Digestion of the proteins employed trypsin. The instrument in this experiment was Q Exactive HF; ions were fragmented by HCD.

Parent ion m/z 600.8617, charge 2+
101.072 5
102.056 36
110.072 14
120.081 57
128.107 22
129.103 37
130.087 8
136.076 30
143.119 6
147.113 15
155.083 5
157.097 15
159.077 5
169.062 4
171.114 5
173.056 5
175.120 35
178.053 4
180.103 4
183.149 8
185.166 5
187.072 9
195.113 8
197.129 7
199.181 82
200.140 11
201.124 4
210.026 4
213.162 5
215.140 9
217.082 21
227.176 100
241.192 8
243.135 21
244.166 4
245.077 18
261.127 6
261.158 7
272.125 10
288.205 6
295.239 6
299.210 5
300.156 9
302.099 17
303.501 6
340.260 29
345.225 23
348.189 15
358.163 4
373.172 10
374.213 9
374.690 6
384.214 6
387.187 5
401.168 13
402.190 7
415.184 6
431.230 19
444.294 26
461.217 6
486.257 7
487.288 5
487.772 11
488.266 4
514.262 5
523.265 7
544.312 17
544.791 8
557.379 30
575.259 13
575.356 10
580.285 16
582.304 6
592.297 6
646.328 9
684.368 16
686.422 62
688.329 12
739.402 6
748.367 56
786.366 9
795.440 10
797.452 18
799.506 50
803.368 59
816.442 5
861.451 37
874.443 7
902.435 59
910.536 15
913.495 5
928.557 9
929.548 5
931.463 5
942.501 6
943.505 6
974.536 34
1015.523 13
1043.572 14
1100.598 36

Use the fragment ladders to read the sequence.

Charge 2+ and m/z 600.8617 put the neutral mass of the precursor at 1199.709 Da.

y ladder as read from the C-terminus, with water plus a proton (19.018) as the base:
y1 147.113: +128.095 = K
y ion 261.158: +114.045 = tentatively N, or G + G
y ion 348.189: +87.031 = S
y ion 544.312: +196.123 = possibly P + V
y ion 748.367: +204.055 = possibly G + M(+15.99)
y ion 861.451: +113.084 = L/I
y ion 974.536: +113.085 = L/I
MH+ minus the last y ion: 226.18 = tentatively L/I + L/I

b ladder from the N-terminus, baseline proton = 1.007:
b2 227.176: +226.169 = tentatively L/I + L/I
b3 340.260: +113.084 = L/I

Together the steps give [226.169 Da]LL[204.055 Da][196.123 Da]S[114.045 Da]K, with each open stretch written as its mass. Any L could be I.

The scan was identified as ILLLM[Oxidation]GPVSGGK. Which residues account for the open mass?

226.169: IL, 226.168 by calculation
204.055: M[Oxidation]G, 204.057 by calculation
196.123: PV, 196.121 by calculation
114.045: GG, 114.043 by calculation
Whole peptide: calculated 1199.695 Da, measured 1199.709.

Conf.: 0.90
What each peak is:
y1-H2O 129.103
y1-NH3 130.087
y1 147.113
a2 199.181
b2 227.176
y3 261.158
b3 340.260
y4 348.189
int. LLM[Oxidation] 374.213
y8²⁺ 374.690
y9²⁺ 431.230
y10²⁺ 487.772
y6 544.312
y8-CH4SO 684.368
y8 748.367
y9-CH4SO 797.452
y9 861.451
y10-CH4SO 910.536
y10 974.536